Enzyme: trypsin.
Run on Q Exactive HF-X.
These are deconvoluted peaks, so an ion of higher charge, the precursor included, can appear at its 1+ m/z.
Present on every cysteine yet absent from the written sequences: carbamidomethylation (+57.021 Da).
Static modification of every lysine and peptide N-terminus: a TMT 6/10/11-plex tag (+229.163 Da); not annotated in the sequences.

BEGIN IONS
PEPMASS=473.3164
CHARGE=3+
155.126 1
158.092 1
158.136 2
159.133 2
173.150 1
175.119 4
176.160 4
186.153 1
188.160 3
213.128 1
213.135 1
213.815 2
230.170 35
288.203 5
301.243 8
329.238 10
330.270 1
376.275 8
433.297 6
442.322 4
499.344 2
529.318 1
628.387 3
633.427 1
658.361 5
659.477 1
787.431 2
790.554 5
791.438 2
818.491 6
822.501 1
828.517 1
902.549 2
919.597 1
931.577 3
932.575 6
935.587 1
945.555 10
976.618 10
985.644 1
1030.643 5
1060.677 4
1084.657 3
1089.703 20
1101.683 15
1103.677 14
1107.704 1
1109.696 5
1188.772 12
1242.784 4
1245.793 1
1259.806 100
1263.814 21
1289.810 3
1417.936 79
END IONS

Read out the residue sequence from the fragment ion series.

From precursor m/z 473.3164 and charge 3+, the neutral mass comes to 1416.927 Da.

Reading from the C-terminal end, the y series starts at water plus a proton (19.018):
y1 376.275: +357.257 = K(+229.16)
y2 433.297: +57.022 = G
y3 790.554: +357.257 = K(+229.16)
y4 919.597: +129.043 = E
y5 976.618: +57.021 = G
y6 1089.703: +113.085 = L/I
Last y ion to MH+: 328.23 = V with the terminal +229.16

The b series goes from the N-terminus, and its starting value is a proton (1.007):
b1 329.238: +328.231 = V with the terminal +229.16
b2 442.322: +113.084 = L/I
b3 499.344: +57.022 = G
b4 628.387: +129.043 = E
b5 985.644: +357.257 = K(+229.16)
The last b ion falls 414.28 short of MH+ minus water, which corresponds to a gap that fits G + K(+229.16) (order open)

It matches VLGEKGK, which is 1416.927 Da by calculation. The masses do not tell L from I, so that choice is not read from the ladders.

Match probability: 99%
Fragment annotation:
y1+ 376.275
y2+ 433.297
y3+ 790.554
y4+ 919.597
y5+ 976.618
y6+ 1089.703
b1+ 329.238
b2+ 442.322
b3+ 499.344
b4+ 628.387
b5+ 985.644
a1+ 301.243
parent+ 1417.936
cleaved tag 230.170